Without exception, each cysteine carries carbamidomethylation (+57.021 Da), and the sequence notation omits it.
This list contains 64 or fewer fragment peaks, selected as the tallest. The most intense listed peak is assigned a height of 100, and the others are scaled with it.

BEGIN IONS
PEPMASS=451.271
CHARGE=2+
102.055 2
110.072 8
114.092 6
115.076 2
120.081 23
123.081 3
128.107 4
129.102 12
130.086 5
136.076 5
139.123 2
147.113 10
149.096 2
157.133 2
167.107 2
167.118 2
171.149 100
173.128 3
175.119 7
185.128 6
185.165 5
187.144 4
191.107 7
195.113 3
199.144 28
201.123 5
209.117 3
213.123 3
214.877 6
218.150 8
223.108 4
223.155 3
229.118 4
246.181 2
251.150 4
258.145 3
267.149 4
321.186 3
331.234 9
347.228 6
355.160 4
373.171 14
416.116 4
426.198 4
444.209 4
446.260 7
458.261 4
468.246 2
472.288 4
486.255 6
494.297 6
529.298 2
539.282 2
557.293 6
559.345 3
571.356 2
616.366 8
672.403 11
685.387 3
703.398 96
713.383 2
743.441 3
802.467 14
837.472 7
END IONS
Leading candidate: VVSGIDLAK
Assignment confidence: high, 99%
PTMs: none; Theoretical neutral mass: 900.5280 Da; Intensity explained: 62%; Bonds covered: 8 of 8; Protein: E3 ubiquitin-protein ligase NEDD4-like (NEDD4L, Q96PU5); Order not shown by the fragments: none
Fragment assignments: 129.102 y1-H2O | 130.086 y1-NH3 | 147.113 y1 | 157.133 int LA-CO | 171.149 a2 | 185.128 int LA | 199.144 b2 | 201.123 y2-NH3 | 218.150 y2 | 229.118 int ID | 258.145 int SGI | 331.234 y3 | 373.171 int SGID | 446.260 y4 | 559.345 y5 | 616.366 y6 | 685.387 y7-H2O | 703.398 y7 | 802.467 y8

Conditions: The biological source of the sample is Homo sapiens. Sample conditions: strain: U2OS; material: cell lysate pull-down (bound fraction); extract: nanotrap immunoprecipitation. The digestion used trypsin. Instrument | Q Exactive HF. Processing: isotope clusters collapsed and converted to charge 1; other peaks left as measured.